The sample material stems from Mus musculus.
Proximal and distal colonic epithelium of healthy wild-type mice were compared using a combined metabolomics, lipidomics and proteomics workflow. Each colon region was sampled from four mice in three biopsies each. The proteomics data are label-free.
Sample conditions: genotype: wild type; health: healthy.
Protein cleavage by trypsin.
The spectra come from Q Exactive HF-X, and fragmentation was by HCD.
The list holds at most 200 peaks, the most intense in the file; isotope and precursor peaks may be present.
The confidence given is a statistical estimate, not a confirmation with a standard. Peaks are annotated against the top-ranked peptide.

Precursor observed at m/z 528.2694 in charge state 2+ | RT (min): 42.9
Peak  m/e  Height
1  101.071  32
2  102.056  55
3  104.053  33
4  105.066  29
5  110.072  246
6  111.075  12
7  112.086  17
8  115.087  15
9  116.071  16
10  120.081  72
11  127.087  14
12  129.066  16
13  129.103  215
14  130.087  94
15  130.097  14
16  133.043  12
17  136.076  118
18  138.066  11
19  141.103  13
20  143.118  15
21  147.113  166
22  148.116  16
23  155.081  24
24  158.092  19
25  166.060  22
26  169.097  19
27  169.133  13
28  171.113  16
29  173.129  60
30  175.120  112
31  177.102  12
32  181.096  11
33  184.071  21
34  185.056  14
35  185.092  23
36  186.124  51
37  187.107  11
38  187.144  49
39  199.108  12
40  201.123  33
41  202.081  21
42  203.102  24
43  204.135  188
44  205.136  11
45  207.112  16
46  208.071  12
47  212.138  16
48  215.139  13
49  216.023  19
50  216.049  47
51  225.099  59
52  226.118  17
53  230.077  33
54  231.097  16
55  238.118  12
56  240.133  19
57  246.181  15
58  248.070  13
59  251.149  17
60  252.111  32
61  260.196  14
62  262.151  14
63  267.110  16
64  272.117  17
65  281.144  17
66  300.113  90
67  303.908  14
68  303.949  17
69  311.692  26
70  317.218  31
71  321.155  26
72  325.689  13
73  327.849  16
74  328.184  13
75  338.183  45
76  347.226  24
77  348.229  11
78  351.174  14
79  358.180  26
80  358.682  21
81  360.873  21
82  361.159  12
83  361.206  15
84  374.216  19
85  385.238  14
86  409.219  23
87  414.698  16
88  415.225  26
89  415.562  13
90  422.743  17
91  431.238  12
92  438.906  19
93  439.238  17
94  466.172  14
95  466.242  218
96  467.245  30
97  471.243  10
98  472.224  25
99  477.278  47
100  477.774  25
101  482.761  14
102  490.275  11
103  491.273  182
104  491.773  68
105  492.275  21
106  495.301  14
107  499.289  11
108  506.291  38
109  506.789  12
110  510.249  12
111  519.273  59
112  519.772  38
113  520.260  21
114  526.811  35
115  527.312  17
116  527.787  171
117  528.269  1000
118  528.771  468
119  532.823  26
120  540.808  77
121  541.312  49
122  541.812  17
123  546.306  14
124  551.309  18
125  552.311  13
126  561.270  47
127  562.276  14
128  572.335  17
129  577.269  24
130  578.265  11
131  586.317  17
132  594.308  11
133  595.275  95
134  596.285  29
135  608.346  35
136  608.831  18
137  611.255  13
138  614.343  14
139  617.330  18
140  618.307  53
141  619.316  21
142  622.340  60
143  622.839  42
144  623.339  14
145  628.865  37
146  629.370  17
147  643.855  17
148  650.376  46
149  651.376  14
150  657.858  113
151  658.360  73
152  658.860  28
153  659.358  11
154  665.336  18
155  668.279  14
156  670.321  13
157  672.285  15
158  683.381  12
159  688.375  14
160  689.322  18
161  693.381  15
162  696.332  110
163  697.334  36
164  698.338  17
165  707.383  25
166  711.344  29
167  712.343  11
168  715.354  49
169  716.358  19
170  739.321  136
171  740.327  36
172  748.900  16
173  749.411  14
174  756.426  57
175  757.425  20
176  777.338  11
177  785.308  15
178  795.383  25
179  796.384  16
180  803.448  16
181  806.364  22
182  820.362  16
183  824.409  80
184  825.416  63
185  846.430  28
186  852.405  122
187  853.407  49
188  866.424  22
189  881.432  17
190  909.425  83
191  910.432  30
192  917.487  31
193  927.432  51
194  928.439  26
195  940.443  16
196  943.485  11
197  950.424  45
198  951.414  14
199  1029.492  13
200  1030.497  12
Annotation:
112.086,immonium R-NH3
129.103,y1-H2O
130.087,y1-NH3
147.113,y1
148.116,y1 isotope
186.124,y2-H2O
187.107,y2-NH3
204.135,y2
205.136,y2 isotope
272.117,a2
300.113,b2
317.218,y3
361.159,b7-H2O(2+)
528.269,p(2+)
528.771,p(2+) isotope
572.335,y6
668.279,b6
739.321,b7
740.327,b7 isotope
756.426,y8
757.425,y8 isotope
824.409,a8
825.416,a8 isotope
852.405,b8
853.407,b8 isotope
881.432,a9
909.425,b9
910.432,b9 isotope
Putative IDs: {"C[Pyro-carbamidomethyl]RPSPSALGK": "medium"}